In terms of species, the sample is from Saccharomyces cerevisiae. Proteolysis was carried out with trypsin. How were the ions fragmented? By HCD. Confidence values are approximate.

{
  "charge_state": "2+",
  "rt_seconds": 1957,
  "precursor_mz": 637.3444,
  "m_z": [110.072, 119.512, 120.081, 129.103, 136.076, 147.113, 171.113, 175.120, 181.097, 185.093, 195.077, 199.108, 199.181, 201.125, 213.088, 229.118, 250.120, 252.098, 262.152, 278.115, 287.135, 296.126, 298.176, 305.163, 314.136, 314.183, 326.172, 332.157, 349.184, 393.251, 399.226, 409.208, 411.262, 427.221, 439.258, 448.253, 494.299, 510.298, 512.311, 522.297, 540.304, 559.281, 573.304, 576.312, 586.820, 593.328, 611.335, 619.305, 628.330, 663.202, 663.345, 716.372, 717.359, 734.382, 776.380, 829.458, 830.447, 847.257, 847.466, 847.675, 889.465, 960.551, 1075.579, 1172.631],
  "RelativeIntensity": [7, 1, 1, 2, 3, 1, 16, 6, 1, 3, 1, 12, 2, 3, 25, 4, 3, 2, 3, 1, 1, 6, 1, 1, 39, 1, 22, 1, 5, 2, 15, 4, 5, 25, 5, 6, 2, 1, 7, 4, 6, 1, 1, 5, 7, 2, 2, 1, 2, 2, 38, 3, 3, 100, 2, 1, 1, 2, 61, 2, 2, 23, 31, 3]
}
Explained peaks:
y1 175.12
y2 262.15
y3 349.18
y4 448.25
y5 576.31
y6 663.35
y7 734.38
y8 847.47
y9 960.55
y10 1075.58
y11 1172.63
y11 2+ 586.82
b2 199.11
b3 314.14
b4 427.22
b5 540.30
y3-NH3 332.16
y5-NH3 559.28
y7-H2O 716.37
y7-NH3 717.36
y8-H2O 829.46
y8-NH3 830.45
b2-H2O 181.10
b3-H2O 296.13
b4-H2O 409.21
b5-H2O 522.30
b6-H2O 593.33
a2 171.11
a4 399.23
a5 512.31
int. PD-CO 185.09
int. DL-CO 201.13
int. PD 213.09
int. DL 229.12
int. ASQ 287.14
int. PDL 326.17
int. PDLI 439.26
int. PDLIA 510.30
Rank 1: TPDLIASQVSSR - near certain
Formula: C53H92N16O20
Monoisotopic mass: 1272.6674 Da
Error: +5.4 ppm
Cleavages seen: 11 of 11
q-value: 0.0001
Source protein: Protein FMP25, mitochondrial (FMP25, Q08023)